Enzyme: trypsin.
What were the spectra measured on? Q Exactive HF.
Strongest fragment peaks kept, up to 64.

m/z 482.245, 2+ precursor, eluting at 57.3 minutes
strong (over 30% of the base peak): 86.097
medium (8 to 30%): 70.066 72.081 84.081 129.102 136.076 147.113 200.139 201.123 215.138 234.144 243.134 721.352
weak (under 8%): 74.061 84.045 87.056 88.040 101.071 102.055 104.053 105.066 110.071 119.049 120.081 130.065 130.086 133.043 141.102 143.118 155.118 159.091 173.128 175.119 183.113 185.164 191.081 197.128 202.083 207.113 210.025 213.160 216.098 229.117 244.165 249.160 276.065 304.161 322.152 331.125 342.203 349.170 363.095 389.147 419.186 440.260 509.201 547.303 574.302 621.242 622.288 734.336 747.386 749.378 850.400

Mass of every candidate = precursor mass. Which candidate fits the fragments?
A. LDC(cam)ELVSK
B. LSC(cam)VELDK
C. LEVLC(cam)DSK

The answer is C. The b and y ions that match come to 5 for A, 3 for B and 9 for C.

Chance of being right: 0.99
Ions assigned:
| m/z | ion |
|---|---|
| 72.081 | V immonium |
| 84.045 | E-H2O immonium |
| 84.081 | K-NH3 immonium |
| 86.097 | L/I immonium |
| 88.040 | D immonium |
| 102.055 | E immonium |
| 129.102 | y1-H2O |
| 130.086 | y1-NH3 |
| 133.043 | C(cam) immonium |
| 147.113 | y1 |
| 185.164 | int. VL-CO |
| 201.123 | int. EV-CO |
| 213.160 | int. VL |
| 215.138 | a2 |
| 229.117 | int. EV |
| 234.144 | y2 |
| 243.134 | b2 |
| 276.065 | int. C(cam)D |
| 342.203 | b3 |
| 349.170 | y3 |
| 363.095 | int. C(cam)DS |
| 389.147 | int. LC(cam)D |
| 509.201 | y4 |
| 622.288 | y5 |
| 721.352 | y6 |
| 850.400 | y7 |